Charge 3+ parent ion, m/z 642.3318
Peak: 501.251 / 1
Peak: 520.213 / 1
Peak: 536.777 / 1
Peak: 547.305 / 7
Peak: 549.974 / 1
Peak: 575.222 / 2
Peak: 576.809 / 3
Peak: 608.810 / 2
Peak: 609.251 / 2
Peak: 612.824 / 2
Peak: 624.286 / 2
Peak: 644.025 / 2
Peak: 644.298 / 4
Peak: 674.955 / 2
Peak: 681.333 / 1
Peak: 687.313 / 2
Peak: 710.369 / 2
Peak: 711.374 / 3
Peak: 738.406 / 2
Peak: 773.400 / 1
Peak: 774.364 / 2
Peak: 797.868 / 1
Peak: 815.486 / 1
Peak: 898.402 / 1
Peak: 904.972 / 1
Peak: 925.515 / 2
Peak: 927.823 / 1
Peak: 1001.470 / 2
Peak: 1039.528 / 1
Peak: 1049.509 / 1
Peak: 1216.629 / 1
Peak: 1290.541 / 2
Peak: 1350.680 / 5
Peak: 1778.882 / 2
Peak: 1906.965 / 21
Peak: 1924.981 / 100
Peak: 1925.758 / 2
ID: LKGTEDELDK[+86.0368]YSEALK - tentative, 40%
Matched peaks: 501.251 b(9) 2+, 547.305 y(5), 576.809 y(9) 2+, 681.333 b(11)-NH3 2+, 710.369 y(6), 797.868 b(13) 2+, 1001.470 b(9), 1039.528 y(8), 1778.882 b(15)

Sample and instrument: Sample origin: Mus musculus. Sample conditions: material: kidney. enzyme=trypsin. Instrument for these spectra: timsTOF Pro. Processing: isotope clusters collapsed and converted to charge 1; other peaks left as measured.